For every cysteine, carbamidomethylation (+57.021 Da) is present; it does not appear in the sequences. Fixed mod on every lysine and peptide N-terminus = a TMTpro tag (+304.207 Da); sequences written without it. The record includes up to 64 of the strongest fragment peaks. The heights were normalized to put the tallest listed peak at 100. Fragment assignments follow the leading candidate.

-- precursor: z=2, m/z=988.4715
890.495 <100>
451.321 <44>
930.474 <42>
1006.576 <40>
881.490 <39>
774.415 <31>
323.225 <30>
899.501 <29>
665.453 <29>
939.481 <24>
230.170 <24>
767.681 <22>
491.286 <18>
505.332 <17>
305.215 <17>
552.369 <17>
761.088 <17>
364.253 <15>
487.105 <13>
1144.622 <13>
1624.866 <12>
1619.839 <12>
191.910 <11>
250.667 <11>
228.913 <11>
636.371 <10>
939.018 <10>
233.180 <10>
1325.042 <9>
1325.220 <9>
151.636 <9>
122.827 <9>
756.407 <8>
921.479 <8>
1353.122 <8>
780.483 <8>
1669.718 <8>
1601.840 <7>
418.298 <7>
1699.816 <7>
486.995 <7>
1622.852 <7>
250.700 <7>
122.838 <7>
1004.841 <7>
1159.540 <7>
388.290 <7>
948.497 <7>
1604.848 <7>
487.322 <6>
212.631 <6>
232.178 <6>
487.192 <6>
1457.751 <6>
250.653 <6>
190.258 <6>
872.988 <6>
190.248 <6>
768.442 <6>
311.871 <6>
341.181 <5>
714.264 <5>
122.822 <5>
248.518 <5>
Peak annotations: whole tag at 305.215, a1 at 364.253, y1 at 451.321, b2-H2O at 487.322, b2 at 505.332, y2 at 552.369, b3 at 636.371, y3 at 665.453, y4 at 780.483, p-H3PO4²⁺ at 939.481, y6 at 1006.576
Assignment: SLMS[Phospho]S[Phospho]PEDLTK
ID confidence: 0.98
Modified residues: phosphorylation on S4 and phosphorylation on S5; Formula: C66[13C]14H138N14[15N]4O32P2S; Calculated monoisotopic mass: 1974.9272 Da; Intensity explained: 25%; Protein's organism: Mus musculus; Neutral mass: 1974.928 Da; Residues whose order the peaks leave open: S1-L2, P6-E7

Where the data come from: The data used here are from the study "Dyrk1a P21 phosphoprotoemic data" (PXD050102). Sample origin: Mus musculus. Conditions of this sample: material: whole brain; time: postnatal day 21; extract: phosphopeptide immunoaffinity enrichment. Proteins were digested with trypsin. Acquisition: HCD on Orbitrap Fusion.